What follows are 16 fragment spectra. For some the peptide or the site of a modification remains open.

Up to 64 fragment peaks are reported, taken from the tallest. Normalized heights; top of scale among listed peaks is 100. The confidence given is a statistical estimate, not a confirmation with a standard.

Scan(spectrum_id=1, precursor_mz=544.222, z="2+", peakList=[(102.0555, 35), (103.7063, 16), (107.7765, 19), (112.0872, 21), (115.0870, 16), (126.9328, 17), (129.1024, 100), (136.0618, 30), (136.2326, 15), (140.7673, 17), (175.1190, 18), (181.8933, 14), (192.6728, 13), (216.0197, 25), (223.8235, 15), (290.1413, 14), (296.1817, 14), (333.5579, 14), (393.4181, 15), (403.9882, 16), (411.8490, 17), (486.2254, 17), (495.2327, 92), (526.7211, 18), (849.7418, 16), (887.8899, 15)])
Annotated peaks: no ion series assigned
Sequence: none found

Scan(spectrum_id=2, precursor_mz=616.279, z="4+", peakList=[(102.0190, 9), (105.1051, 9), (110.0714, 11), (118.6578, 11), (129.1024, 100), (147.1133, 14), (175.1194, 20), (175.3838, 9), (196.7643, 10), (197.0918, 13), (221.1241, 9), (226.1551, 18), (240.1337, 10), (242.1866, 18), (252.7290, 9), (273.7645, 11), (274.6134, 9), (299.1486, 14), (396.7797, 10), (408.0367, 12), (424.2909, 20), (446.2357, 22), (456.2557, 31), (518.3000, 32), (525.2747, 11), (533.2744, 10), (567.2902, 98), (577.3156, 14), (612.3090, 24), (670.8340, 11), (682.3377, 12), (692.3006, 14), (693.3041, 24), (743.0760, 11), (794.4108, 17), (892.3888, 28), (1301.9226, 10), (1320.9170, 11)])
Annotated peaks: no ion series assigned
Sequence: no confident match

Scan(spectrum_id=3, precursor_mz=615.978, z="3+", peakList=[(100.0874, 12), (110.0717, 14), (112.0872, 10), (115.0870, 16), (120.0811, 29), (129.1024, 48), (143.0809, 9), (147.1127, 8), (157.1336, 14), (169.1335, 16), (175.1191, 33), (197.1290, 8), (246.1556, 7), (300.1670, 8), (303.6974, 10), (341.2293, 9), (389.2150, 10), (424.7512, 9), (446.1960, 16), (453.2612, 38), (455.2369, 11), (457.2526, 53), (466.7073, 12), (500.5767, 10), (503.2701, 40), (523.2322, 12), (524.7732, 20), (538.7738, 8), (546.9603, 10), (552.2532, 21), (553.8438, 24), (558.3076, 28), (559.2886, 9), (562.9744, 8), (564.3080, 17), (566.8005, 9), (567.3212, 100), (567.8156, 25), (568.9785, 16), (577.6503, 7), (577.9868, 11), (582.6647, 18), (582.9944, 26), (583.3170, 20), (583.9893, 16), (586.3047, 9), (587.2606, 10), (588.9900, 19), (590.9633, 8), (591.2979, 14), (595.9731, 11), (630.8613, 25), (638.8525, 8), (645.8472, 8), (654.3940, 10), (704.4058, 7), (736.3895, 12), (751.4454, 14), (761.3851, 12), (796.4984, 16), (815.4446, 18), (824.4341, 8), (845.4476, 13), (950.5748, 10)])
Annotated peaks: no ion series assigned
Sequence: no confident match

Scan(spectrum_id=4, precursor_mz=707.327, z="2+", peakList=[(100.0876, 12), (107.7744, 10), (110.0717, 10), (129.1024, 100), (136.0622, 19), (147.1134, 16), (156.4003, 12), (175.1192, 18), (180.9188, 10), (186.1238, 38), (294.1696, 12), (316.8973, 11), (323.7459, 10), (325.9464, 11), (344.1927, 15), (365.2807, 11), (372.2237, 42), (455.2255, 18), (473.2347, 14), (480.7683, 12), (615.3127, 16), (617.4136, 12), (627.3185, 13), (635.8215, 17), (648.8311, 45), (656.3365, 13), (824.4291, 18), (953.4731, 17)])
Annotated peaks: no ion series assigned
Sequence: not identified

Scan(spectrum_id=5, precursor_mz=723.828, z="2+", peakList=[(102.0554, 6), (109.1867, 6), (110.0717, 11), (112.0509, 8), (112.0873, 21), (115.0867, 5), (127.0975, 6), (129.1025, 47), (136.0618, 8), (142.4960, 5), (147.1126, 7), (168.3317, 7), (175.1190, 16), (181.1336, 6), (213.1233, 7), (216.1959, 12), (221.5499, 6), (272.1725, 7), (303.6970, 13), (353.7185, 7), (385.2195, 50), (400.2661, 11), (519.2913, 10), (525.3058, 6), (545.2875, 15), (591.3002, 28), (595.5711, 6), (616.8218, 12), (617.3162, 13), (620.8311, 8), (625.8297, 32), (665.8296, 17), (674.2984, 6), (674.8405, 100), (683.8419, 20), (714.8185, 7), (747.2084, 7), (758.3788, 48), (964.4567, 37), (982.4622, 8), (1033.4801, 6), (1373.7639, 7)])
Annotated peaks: no ion series assigned
Sequence: no reliable match

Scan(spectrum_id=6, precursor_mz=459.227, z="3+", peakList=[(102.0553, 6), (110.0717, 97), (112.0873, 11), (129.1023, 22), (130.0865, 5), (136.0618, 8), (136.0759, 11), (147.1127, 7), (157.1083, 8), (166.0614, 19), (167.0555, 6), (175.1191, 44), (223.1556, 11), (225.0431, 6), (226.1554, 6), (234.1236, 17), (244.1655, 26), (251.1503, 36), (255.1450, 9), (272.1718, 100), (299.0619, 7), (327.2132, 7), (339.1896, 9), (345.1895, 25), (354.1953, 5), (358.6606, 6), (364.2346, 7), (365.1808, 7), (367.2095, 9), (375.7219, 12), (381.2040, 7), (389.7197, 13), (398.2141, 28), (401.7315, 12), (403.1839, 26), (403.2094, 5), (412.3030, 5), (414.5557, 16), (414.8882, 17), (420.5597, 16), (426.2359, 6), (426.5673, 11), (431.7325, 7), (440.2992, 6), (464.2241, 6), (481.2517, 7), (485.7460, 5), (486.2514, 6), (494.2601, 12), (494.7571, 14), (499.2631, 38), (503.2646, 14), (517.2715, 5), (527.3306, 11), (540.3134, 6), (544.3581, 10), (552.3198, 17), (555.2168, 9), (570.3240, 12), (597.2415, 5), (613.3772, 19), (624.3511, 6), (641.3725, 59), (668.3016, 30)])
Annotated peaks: no ion series assigned
Sequence: no peptide assigned

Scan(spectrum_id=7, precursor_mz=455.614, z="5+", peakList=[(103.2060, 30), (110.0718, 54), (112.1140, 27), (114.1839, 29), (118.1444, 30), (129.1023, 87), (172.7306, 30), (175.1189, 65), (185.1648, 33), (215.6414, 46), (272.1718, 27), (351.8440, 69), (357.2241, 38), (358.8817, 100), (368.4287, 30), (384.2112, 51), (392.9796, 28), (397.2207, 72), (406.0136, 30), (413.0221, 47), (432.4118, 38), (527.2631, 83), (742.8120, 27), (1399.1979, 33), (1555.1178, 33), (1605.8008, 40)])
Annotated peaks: no ion series assigned
Sequence: no peptide assigned

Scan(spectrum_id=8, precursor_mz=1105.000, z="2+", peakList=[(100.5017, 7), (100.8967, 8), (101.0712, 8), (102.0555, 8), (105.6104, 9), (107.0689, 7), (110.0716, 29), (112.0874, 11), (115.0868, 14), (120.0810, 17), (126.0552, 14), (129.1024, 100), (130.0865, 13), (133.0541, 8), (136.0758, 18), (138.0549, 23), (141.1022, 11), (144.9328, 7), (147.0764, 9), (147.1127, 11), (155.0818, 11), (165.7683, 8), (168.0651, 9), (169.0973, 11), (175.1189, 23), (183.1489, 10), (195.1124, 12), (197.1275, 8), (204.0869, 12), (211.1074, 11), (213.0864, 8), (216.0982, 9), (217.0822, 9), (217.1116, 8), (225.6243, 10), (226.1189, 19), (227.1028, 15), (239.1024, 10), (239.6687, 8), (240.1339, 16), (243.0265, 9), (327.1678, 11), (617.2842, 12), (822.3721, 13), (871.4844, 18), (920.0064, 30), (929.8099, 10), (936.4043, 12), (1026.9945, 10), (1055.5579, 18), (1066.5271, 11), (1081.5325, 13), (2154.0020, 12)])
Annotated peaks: no ion series assigned
Sequence: none found

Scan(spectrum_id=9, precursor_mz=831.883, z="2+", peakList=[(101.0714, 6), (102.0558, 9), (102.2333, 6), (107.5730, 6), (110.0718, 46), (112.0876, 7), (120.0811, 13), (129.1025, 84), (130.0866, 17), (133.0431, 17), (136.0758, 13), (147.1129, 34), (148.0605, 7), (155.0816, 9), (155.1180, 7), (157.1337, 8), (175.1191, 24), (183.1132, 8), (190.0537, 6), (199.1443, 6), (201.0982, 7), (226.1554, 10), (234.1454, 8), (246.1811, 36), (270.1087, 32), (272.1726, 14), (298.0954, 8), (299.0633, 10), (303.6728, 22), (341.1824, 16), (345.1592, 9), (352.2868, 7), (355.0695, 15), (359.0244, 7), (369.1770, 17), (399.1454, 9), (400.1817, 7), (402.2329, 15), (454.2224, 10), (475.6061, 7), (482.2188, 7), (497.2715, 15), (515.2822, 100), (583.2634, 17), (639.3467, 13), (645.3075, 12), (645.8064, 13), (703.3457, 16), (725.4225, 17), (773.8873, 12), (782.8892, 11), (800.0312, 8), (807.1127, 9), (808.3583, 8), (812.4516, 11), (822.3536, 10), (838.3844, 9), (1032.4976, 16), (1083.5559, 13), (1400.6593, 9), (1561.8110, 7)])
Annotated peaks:
- y1 +K, 147.1129
- y2 +V, 246.1811
- y5 +PGD, 515.2822
- y7 +PL, 725.4225
- y8 +S, 812.4516
- b3 +ALC(cam), 345.1592
- b4 +H, 482.2188
- b5 +T, 583.2634
- y1-H2O, 129.1025
- y1-NH3, 130.0866
- y5-H2O, 497.2715
- a2, 157.1337
- a4, 454.2224
- prec-H3PO4(2+), 782.8892
- int(PGD), 270.1087
- int(PGDV), 369.1770
- int(C(cam)HT), 399.1454
- imm(H), 110.0718
- imm(C(cam)), 133.0431
Sequence: ALC(cam)HTTS(ph)SPLPGDVK (40%) / ALC(cam)HTT(ph)SSPLPGDVK (40%) / ALC(cam)HTTSS(ph)PLPGDVK (10%) / ALC(cam)HT(ph)TSSPLPGDVK (5%)
Protein: 5-azacytidine-induced protein 2 (AZI2, Q9H6S1)

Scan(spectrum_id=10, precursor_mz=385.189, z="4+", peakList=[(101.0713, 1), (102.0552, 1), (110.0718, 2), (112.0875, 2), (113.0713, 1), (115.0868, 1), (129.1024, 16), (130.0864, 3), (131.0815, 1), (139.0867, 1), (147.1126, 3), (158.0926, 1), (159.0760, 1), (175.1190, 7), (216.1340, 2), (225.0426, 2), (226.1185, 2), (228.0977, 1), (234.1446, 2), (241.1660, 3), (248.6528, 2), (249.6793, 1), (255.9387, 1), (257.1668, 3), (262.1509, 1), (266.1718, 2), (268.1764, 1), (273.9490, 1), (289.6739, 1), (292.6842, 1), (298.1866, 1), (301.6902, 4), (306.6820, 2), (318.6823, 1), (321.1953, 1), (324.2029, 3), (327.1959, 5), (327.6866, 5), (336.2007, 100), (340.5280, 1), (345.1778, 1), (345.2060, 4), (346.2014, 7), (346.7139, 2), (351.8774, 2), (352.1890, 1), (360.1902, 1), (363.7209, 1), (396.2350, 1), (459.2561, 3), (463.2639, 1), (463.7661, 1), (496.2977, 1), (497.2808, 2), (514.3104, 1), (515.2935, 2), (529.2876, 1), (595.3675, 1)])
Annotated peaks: no ion series assigned
Sequence: no reliable match

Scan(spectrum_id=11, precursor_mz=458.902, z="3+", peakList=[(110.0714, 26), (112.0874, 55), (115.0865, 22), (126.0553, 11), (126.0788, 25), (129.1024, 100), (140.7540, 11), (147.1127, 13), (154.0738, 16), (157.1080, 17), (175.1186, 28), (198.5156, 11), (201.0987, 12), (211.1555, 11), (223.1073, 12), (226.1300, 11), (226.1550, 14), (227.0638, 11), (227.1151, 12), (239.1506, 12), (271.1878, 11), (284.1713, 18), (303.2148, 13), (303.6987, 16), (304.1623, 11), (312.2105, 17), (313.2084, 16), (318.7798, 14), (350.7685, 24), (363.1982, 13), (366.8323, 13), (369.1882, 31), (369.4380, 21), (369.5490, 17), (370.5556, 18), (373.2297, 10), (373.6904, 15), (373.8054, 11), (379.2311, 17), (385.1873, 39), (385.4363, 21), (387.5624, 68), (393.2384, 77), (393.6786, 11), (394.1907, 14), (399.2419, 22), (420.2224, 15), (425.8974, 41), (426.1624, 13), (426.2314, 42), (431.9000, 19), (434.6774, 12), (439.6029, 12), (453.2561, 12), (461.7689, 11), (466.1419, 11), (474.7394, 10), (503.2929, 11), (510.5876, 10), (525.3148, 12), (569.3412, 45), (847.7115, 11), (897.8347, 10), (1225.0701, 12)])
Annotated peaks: no ion series assigned
Sequence: no peptide assigned

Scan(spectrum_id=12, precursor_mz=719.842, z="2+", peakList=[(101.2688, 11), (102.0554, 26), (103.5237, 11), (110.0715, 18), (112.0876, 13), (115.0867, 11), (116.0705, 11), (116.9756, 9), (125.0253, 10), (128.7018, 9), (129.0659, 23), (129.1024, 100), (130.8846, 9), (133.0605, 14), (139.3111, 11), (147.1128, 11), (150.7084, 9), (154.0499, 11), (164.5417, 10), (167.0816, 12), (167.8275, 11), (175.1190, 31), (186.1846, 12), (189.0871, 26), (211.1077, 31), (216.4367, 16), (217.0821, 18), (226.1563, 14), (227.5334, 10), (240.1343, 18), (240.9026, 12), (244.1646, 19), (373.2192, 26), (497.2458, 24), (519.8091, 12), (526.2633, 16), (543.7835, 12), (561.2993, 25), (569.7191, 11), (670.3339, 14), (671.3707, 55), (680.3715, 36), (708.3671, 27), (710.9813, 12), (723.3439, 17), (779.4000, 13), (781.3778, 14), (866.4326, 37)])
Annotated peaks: no ion series assigned
Sequence: no peptide assigned

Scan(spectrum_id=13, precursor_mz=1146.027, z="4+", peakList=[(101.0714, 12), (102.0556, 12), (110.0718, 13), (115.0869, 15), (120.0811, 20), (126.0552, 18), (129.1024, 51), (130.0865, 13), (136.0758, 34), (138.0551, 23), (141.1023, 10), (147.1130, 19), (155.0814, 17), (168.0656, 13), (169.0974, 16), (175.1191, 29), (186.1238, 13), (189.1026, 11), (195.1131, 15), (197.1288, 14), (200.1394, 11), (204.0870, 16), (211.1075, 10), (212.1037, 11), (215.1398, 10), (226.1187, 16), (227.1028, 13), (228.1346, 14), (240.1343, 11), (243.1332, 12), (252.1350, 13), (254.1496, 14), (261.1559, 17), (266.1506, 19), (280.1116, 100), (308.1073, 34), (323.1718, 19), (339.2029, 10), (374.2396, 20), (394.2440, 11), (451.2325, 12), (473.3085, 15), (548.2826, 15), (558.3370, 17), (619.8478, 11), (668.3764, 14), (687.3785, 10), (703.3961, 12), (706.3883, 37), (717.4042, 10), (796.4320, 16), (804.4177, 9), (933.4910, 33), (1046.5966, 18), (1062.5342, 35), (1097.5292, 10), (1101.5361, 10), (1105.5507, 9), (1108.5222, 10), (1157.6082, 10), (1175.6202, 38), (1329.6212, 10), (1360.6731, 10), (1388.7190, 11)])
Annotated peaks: no ion series assigned
Sequence: no peptide assigned

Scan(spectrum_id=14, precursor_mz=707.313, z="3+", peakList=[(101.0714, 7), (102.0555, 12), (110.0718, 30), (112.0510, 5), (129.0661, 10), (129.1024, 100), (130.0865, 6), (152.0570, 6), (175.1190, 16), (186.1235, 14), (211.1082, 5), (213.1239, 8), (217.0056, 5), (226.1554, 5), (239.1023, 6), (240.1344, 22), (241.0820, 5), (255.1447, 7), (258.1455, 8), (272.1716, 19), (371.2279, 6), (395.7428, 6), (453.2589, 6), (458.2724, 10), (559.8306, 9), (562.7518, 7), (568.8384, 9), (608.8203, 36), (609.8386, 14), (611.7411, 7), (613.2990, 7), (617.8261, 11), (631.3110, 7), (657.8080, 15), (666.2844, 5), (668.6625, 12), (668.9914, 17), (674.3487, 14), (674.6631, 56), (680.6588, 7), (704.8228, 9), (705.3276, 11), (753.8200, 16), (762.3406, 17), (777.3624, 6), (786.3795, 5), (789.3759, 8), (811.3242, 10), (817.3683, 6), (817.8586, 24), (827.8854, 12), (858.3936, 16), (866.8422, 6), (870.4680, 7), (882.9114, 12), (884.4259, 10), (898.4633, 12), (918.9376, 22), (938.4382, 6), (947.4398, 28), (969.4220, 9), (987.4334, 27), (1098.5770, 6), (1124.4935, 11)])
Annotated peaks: no ion series assigned
Sequence: not identified

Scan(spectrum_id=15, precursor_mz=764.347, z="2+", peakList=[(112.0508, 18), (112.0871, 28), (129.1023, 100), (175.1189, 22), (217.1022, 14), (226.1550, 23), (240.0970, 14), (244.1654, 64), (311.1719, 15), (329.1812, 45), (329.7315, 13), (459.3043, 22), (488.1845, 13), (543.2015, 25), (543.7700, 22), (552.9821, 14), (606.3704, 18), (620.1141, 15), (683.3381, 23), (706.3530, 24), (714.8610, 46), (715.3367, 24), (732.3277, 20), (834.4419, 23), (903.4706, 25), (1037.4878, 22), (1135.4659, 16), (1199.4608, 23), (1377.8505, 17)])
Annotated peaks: no ion series assigned
Sequence: no peptide assigned

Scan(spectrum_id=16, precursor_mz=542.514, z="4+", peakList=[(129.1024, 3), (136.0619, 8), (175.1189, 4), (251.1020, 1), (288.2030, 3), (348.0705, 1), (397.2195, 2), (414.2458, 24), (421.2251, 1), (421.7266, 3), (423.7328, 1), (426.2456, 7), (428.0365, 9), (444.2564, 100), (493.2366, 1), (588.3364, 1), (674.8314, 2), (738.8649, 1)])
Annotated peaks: no ion series assigned
Sequence: not identified

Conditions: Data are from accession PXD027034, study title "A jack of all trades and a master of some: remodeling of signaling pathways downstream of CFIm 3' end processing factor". Organism of origin: Homo sapiens. Mass spectrometer: Q Exactive HF.